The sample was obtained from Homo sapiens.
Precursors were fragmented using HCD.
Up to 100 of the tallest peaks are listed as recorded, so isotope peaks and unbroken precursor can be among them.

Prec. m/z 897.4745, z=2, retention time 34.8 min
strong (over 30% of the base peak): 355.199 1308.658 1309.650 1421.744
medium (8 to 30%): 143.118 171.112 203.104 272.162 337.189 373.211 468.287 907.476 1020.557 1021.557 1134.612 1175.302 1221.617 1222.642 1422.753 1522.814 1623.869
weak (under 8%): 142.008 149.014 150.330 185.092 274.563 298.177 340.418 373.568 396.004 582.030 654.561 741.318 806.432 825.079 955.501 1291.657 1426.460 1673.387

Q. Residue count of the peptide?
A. 17 residues in total.

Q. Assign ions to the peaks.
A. y7 at 806.432, y8 +T at 907.476, y9 +L at 1020.557, y10 +N at 1134.612, y11 +S at 1221.617, y12 +S at 1308.658, y13 +I at 1421.744, y14 +T at 1522.814, y15 +T at 1623.869, b2 +AV at 171.112, b3 +T at 272.162, b4 +T at 373.211, y12-NH3 at 1291.657, b4-H2O at 355.199, b5-H2O at 468.287, a2 at 143.118, int(TT-H2O) at 185.092, int(TT) at 203.104, y9 isotope at 1021.557, y13 isotope at 1422.753

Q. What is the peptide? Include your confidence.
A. AVTTISSNLTEMSRGVK, 0.99

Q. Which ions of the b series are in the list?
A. b2, b3 and b4.

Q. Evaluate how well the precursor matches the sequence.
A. The deviation from the calculated m/z of 897.4749 is -0.5 ppm.

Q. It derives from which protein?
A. Talin-1 (TLN1, Q9Y490), residues 576 to 592.